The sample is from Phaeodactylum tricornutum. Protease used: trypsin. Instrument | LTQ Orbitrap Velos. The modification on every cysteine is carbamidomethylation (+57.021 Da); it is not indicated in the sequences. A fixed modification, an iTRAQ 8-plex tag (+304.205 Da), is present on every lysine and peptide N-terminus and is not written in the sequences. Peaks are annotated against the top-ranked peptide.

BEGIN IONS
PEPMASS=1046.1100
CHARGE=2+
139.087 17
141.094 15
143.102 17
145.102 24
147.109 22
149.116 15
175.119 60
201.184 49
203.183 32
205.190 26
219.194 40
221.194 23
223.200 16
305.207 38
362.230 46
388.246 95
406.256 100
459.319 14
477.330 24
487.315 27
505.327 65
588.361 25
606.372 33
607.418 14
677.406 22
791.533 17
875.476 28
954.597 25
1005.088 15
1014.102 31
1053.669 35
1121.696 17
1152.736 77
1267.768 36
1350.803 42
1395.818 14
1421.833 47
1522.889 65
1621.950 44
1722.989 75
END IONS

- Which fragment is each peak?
  175.119 -> y1 | 607.418 -> y2 | 791.533 -> y4 | 954.597 -> y5 | 1053.669 -> y6 | 1152.736 -> y7 | 1267.768 -> y8 | 406.256 -> b1 | 505.327 -> b2 | 606.372 -> b3 | 677.406 -> b4 | 1350.803 -> y9-CH4SO | 1421.833 -> y10-CH4SO | 1522.889 -> y11-CH4SO | 1621.950 -> y12-CH4SO | 487.315 -> b2-H2O | 588.361 -> b3-H2O | 875.476 -> b6-CH4SO | 477.330 -> a2 | 1014.102 -> parent-CH4SO^2

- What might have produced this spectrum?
  TVTAM[Oxidation]DVVYALKR
Probability: 0.99